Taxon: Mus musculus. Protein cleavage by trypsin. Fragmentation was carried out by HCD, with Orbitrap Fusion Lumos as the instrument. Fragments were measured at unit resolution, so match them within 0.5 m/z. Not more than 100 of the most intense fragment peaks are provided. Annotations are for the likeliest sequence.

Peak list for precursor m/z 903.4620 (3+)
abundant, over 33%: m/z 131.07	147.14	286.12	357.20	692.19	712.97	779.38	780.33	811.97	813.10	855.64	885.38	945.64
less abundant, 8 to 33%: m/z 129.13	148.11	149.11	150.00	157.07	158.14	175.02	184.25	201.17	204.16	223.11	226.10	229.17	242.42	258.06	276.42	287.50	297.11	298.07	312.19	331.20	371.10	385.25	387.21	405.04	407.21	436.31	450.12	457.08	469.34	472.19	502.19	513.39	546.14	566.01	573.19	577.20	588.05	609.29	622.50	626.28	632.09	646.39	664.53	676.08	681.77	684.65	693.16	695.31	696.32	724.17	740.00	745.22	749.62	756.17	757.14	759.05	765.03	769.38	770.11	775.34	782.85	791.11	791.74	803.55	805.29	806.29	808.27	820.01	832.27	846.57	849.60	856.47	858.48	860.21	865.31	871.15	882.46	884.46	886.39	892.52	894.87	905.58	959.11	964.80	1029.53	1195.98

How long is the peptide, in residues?
Residue count: 25.

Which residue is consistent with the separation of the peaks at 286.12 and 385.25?
The match is valine (V): gap 99.13, residue mass 99.07.

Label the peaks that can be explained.
157.07 = y1-H2O; 175.02 = y1; 229.17 = b2; 258.06 = a3; 286.12 = b3; 357.20 = a4; 385.25 = b4; 609.29 = b6-NH3; 626.28 = b6; 684.65 = y12^2; 692.19 = y6; 693.16 = y6+i; 712.97 = y13^2; 779.38 = y7; 811.97 = y15^2; 855.64 = y16^2; 885.38 = b8-NH3; 886.39 = b8-NH3+i; 892.52 = y8; 1029.53 = y9

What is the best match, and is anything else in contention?
1) DLGVLQEM[Oxidation]PSPTGPQLHLSPTFATR (firm, 99%)

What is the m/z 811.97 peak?
At m/z 811.97 the ion is y15^2, which denotes the last 15 residues (PTGPQLHLSPTFATR), charge 2+.

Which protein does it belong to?
Glycerol-3-phosphate acyltransferase 2, mitochondrial (Gpat2, Q14DK4), residues 761 to 785.

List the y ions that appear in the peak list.
y1, y6, y7, y8, y9, y12, y13, y15 and y16.